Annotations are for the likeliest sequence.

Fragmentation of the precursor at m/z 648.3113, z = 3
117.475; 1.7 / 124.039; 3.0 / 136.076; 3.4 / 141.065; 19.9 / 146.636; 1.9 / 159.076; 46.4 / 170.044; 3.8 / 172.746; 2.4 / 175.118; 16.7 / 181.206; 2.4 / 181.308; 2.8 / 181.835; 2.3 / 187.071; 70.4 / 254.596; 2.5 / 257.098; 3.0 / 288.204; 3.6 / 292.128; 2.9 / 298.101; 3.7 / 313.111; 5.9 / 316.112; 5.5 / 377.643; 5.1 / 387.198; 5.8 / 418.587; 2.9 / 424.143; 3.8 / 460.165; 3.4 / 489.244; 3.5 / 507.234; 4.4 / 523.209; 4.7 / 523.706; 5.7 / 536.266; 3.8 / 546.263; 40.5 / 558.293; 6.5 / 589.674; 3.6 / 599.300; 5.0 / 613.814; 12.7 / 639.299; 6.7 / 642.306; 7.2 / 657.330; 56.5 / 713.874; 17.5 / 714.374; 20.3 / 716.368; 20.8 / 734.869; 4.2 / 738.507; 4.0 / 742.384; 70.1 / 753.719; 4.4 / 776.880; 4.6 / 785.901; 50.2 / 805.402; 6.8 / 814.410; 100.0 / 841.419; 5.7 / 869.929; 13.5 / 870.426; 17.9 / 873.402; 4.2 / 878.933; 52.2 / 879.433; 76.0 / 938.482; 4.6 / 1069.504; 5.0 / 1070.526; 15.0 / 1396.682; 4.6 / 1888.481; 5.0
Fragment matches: 175.12 [y1 +R], 489.24 [y4 +GQE], 546.26 [y5 +G], 716.37 [y7 +GL], 1070.53 [y11], 613.81 [y12++ +R], 657.33 [y13++ +S], 713.87 [y14++ +L], 742.38 [y15++ +G], 785.90 [y16++ +S], 814.41 [y17++ +G], 878.93 [y18++ +E], 187.07 [b2 +GE], 316.11 [b3 +E], 460.17 [b5 +GS], 873.40 [b9], 805.40 [y17-H2O++], 869.93 [y18-H2O++], 870.43 [y18-NH3++], 298.10 [b3-H2O], 159.08 [a2], 642.31 [p-H2O+++], 714.37 [y14++ iso1], 879.43 [y18++ iso1]
Sequence: GEEGSGLSRPGEAGLGGQER (secure)
Modifications: none
Chemical formula: C77H127N27O32
Calculated mass: 1941.9140 Da
Precursor mass error: -1.0 ppm
Intensity explained: 82%
Bonds covered: 12 of 19
Protein match: Zinc finger protein 219 (ZNF219, Q9P2Y4)
Residues: 703-722
Taxon: Homo sapiens

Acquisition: The sample is from Homo sapiens. The method of fragmentation was HCD.